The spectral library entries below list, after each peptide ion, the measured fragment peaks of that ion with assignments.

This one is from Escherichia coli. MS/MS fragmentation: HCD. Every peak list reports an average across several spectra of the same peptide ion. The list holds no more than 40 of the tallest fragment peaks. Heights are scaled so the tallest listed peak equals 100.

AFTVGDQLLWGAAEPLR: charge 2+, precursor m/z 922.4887
x:899.475; i:100; label:y8+,
x:302.150; i:76; label:b3-H2O+,
x:1425.749; i:76; label:y13+,
x:175.119; i:71; label:y1+,
x:219.113; i:69; label:b2+,
x:385.256; i:68; label:y3+,
x:1012.560; i:66; label:y9+,
x:191.118; i:52; label:a2+,
x:120.081; i:51; label:F immonium,
x:320.161; i:48; label:b3+,
x:368.230; i:43; label:y3-NH3+,
x:1125.649; i:35; label:y10+,
x:201.124; i:32; label:internal-TV,
x:1253.711; i:32; label:y11+,
x:155.082; i:30,
x:110.072; i:27,
x:173.129; i:27; label:internal-TV-CO,
x:262.086; i:25,
x:183.150; i:24; label:internal-PL-CO,
x:301.114; i:22; label:internal-GDQ,
x:136.076; i:21,
x:211.145; i:19; label:internal-PL,
x:129.102; i:19,
x:147.113; i:17,
x:585.336; i:17; label:y5+,
x:101.071; i:16; label:Q immonium,
x:414.200; i:16; label:internal-GDQL,
x:1368.734; i:15; label:y12+,
x:1524.821; i:15; label:y14+,
x:231.114; i:15,
x:656.376; i:14; label:y6+,
x:401.219; i:13; label:b4-H2O+,
x:127.087; i:13,
x:242.151; i:13; label:internal-QL,
x:197.129; i:13,
x:501.282; i:13,
x:1236.675; i:12; label:y11-NH3+,
x:514.303; i:12; label:y4+,
x:171.114; i:12,
x:288.204; i:12; label:y2+
Confidence: 0.99

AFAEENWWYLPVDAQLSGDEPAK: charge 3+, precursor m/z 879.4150
x:312.156; i:100; label:internal-PVD,
x:244.130; i:96,
x:229.155; i:95,
x:703.326; i:91; label:y7+,
x:1326.658; i:86; label:y13+,
x:315.203; i:59; label:y3+,
x:816.412; i:58; label:y8+,
x:1130.533; i:56; label:y11+,
x:201.124; i:53; label:y2-NH3+,
x:215.139; i:52,
x:326.208; i:47,
x:197.129; i:44; label:internal-PV,
x:230.115; i:40,
x:425.241; i:39; label:internal-LPVD,
x:772.400; i:36,
x:212.103; i:34,
x:229.118; i:34,
x:663.830; i:34; label:y13++,
x:616.294; i:33; label:y6+,
x:183.150; i:32; label:internal-LP-CO,
x:1034.436; i:32; label:b8+,
x:187.145; i:30,
x:211.144; i:30; label:internal-LP,
x:1015.504; i:29; label:y10+,
x:245.111; i:28,
x:511.252; i:28; label:internal-PVDAQ,
x:426.237; i:27; label:y4-H2O+,
x:226.119; i:26,
x:383.191; i:24; label:internal-PVDA,
x:885.480; i:23,
x:444.246; i:23; label:y4+,
x:944.463; i:22; label:y9+,
x:191.118; i:22; label:a2+,
x:1197.505; i:22; label:b9+,
x:199.181; i:22,
x:243.135; i:21,
x:1229.606; i:21; label:y12+,
x:848.361; i:21; label:b7+,
x:344.183; i:21,
x:657.372; i:20
Confidence: 0.99

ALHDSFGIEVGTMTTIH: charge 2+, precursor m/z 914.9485
x:618.361; i:100,
x:156.077; i:55; label:y1+,
x:253.093; i:39,
x:147.102; i:21,
x:322.186; i:18; label:b3+,
x:916.600; i:14,
x:472.259; i:14,
x:324.130; i:13,
x:444.261; i:13,
x:437.214; i:12; label:b4+,
x:269.160; i:12; label:y2+,
x:970.468; i:12; label:b9+,
x:731.444; i:11,
x:175.119; i:11,
x:656.376; i:10,
x:922.411; i:10,
x:359.173; i:10,
x:728.343; i:9; label:b7+,
x:760.366; i:9; label:y7+,
x:304.176; i:9; label:b3-H2O+,
x:822.890; i:9; label:y15++,
x:136.076; i:8,
x:524.247; i:8; label:b5+,
x:671.316; i:8; label:b6+,
x:665.312; i:7,
x:374.241; i:7,
x:471.257; i:7; label:y4+,
x:129.103; i:7,
x:841.421; i:7; label:b8+,
x:1158.584; i:6; label:y11+,
x:279.135; i:6,
x:534.268; i:6,
x:247.112; i:6,
x:859.435; i:6; label:y8+,
x:1392.686; i:6; label:y13+,
x:599.294; i:5,
x:370.212; i:5; label:y3+,
x:1035.510; i:5,
x:213.087; i:5,
x:1069.529; i:5; label:b10+
Confidence: 0.99

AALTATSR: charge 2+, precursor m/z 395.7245
x:535.285; i:100; label:y5+,
x:129.103; i:61,
x:434.237; i:55; label:y4+,
x:648.369; i:32; label:y6+,
x:143.082; i:25; label:b2+,
x:175.119; i:24; label:y1+,
x:363.201; i:18; label:y3+,
x:302.683; i:14,
x:147.113; i:12,
x:130.087; i:12,
x:187.144; i:12,
x:245.126; i:12; label:y2-NH3+,
x:630.353; i:10; label:y6-H2O+,
x:158.092; i:9; label:y1-NH3+,
x:346.173; i:9; label:y3-NH3+,
x:197.128; i:9,
x:545.272; i:9,
x:157.133; i:8,
x:211.144; i:7,
x:262.151; i:7; label:y2+,
x:128.107; i:5
Confidence: 0.99